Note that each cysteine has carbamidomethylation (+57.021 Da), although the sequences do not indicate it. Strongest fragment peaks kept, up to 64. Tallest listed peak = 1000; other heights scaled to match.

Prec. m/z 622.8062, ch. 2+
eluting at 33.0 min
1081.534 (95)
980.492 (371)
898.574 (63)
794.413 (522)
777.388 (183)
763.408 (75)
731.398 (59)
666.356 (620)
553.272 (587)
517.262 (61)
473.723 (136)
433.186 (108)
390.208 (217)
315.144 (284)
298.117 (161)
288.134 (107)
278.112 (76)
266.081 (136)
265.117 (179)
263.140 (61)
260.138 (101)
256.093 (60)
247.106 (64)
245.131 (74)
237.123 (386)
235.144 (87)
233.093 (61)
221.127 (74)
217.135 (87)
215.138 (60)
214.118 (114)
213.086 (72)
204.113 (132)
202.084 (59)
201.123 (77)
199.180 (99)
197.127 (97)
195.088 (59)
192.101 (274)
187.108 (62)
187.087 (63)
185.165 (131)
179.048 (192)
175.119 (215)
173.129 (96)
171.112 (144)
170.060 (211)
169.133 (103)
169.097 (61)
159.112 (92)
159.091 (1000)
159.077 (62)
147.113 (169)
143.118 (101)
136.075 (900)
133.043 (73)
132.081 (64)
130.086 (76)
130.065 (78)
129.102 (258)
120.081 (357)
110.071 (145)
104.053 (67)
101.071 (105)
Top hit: YTWQIYSQR (99%)
Mods: none
Molecular formula: C58H81N15O16
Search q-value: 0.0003
Residues the ladder does not order: S7-Q8
Labelled peaks:
1081.534 (95) "y8+"
980.492 (371) "y7+"
898.574 (63) "none"
794.413 (522) "y6+"
777.388 (183) "y6-NH3+"
763.408 (75) "none"
731.398 (59) "none"
666.356 (620) "y5+"
553.272 (587) "y4+"
517.262 (61) "none"
473.723 (136) "none"
433.186 (108) "b3-H2O+"
390.208 (217) "y3+"
315.144 (284) "internal WQ"
298.117 (161) "none"
288.134 (107) "internal TW"
278.112 (76) "none"
266.081 (136) "none"
265.117 (179) "b2+"
263.140 (61) "none"
260.138 (101) "internal TW-CO"
256.093 (60) "none"
247.106 (64) "b2-H2O+"
245.131 (74) "none"
237.123 (386) "a2+"
235.144 (87) "none"
233.093 (61) "none"
221.127 (74) "none"
217.135 (87) "none"
215.138 (60) "none"
214.118 (114) "none"
213.086 (72) "none"
204.113 (132) "none"
202.084 (59) "none"
201.123 (77) "none"
199.180 (99) "none"
197.127 (97) "none"
195.088 (59) "none"
192.101 (274) "none"
187.108 (62) "none"
187.087 (63) "none"
185.165 (131) "none"
179.048 (192) "none"
175.119 (215) "y1+"
173.129 (96) "none"
171.112 (144) "none"
170.060 (211) "none"
169.133 (103) "none"
169.097 (61) "none"
159.112 (92) "none"
159.091 (1000) "imm(W)"
159.077 (62) "none"
147.113 (169) "none"
143.118 (101) "none"
136.075 (900) "imm(Y)"
133.043 (73) "none"
132.081 (64) "none"
130.086 (76) "none"
130.065 (78) "none"
129.102 (258) "none"
120.081 (357) "none"
110.071 (145) "none"
104.053 (67) "none"
101.071 (105) "imm(Q)"

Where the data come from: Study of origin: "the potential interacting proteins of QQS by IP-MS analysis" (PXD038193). Origin (species): Arabidopsis thaliana. Conditions of this sample: material: anthers; time: flower stage 12-15; genotype: QQS overexpression (35S:QQS-Flag); extract: anti-FLAG immunoprecipitation. Protein cleavage by trypsin. How were the spectra acquired? On LTQ, using HCD.